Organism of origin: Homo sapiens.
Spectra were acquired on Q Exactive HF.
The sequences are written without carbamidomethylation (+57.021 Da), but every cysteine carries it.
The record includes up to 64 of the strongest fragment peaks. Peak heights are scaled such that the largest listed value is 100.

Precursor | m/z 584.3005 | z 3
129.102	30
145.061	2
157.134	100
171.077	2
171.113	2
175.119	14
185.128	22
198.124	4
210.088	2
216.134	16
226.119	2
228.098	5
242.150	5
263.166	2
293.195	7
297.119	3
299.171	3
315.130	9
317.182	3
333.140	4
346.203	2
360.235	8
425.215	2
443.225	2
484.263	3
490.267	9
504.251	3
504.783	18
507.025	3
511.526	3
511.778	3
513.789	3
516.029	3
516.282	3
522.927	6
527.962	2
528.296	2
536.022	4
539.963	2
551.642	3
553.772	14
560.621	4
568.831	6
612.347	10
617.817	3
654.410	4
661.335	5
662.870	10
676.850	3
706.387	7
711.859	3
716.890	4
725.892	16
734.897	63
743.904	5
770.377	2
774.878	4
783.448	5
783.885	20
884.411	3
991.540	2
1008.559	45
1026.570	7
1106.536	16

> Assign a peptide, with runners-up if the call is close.
AIGSTSKPQES[Phospho]PKGKR
Confidence in the match: very strong, 99%

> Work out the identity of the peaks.
y1 at 175.12; y3 at 360.24; y5^2 at 293.20; y9 at 1106.54; y9^2 at 553.77; y10^2 at 617.82; y11^2 at 661.34; y12^2 at 711.86; y14^2 at 783.89; y14^3 at 522.93; y15^3 at 560.62; b2 at 185.13; b3 at 242.15; y6-H3PO4 at 654.41; y7-H3PO4 at 783.45; y9-H3PO4 at 1008.56; y9-H3PO4^2 at 504.78; y10-H3PO4^2 at 568.83; y11-H3PO4^2 at 612.35; y12-H3PO4^2 at 662.87; y13-H3PO4^2 at 706.39; y14-H3PO4^2 at 734.90; y14-H2O^2 at 774.88; a2 at 157.13; parent-H3PO4^3 at 551.64; internal-GS at 145.06; internal-IG at 171.11; internal-PQ-CO at 198.12; internal-SK at 216.13; internal-PQ at 226.12; internal-TSK-H2O at 299.17; internal-TSK at 317.18; internal-GSTS at 333.14